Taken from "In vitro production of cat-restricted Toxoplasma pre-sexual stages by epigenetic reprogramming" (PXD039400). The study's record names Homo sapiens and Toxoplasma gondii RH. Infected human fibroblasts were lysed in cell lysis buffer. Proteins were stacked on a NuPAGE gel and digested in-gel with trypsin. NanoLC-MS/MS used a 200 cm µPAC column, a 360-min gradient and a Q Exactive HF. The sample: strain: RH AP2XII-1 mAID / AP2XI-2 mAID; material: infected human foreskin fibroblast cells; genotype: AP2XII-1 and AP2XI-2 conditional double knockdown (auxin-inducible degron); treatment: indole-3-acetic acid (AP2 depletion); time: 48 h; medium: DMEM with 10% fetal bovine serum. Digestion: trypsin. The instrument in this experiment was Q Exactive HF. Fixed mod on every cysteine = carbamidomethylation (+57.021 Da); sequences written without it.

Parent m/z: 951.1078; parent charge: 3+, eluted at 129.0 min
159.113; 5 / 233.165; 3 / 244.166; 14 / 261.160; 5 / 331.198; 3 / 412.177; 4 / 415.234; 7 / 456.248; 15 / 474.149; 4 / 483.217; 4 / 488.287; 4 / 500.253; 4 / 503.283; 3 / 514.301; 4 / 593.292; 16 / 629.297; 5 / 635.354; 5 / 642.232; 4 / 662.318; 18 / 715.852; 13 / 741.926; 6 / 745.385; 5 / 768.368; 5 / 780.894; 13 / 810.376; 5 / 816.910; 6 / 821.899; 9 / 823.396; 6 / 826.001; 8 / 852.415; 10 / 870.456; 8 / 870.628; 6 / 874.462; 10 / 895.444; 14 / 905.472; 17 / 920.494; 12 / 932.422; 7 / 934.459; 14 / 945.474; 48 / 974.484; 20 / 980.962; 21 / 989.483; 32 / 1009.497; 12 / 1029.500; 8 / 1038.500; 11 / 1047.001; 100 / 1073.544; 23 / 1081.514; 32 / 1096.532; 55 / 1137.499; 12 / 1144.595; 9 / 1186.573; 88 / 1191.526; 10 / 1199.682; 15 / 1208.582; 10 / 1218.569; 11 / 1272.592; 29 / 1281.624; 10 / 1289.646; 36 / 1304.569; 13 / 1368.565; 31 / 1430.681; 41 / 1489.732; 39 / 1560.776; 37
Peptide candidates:
1. SVNDDEVDSTSAAAEASEKAEELATSPK: highly likely
Explained intensity: 45%; Organism: Toxoplasma gondii; Stretches of unproven order: S1-D4, D5-E6, S9-T10, S11-A13, E15-A16, S17-K19, E21-L23, A24-T25, P27-K28
Assignments:
159.113; 5 a2 / 233.165; 3 unassigned / 244.166; 14 y2 / 261.160; 5 unassigned / 331.198; 3 y3 / 412.177; 4 unassigned / 415.234; 7 unassigned / 456.248; 15 unassigned / 474.149; 4 int NDDE / 483.217; 4 unassigned / 488.287; 4 unassigned / 500.253; 4 unassigned / 503.283; 3 y5 / 514.301; 4 unassigned / 593.292; 16 unassigned / 629.297; 5 unassigned / 635.354; 5 unassigned / 642.232; 4 b6-H2O / 662.318; 18 unassigned / 715.852; 13 unassigned / 741.926; 6 unassigned / 745.385; 5 y14^2 / 768.368; 5 unassigned / 780.894; 13 y15^2 / 810.376; 5 unassigned / 816.910; 6 unassigned / 821.899; 9 unassigned / 823.396; 6 unassigned / 826.001; 8 unassigned / 852.415; 10 unassigned / 870.456; 8 unassigned / 870.628; 6 unassigned / 874.462; 10 y8 / 895.444; 14 y18^2 / 905.472; 17 unassigned / 920.494; 12 unassigned / 932.422; 7 unassigned / 934.459; 14 unassigned / 945.474; 48 y9 / 974.484; 20 unassigned / 980.962; 21 y20-NH3^2 / 989.483; 32 y20^2 / 1009.497; 12 unassigned / 1029.500; 8 unassigned / 1038.500; 11 y21-NH3^2 / 1047.001; 100 y21^2 / 1073.544; 23 unassigned / 1081.514; 32 unassigned / 1096.532; 55 y22^2 / 1137.499; 12 unassigned / 1144.595; 9 unassigned / 1186.573; 88 unassigned / 1191.526; 10 unassigned / 1199.682; 15 unassigned / 1208.582; 10 unassigned / 1218.569; 11 y24^2 / 1272.592; 29 unassigned / 1281.624; 10 unassigned / 1289.646; 36 y12 / 1304.569; 13 b26^2 / 1368.565; 31 unassigned / 1430.681; 41 unassigned / 1489.732; 39 y14 / 1560.776; 37 y15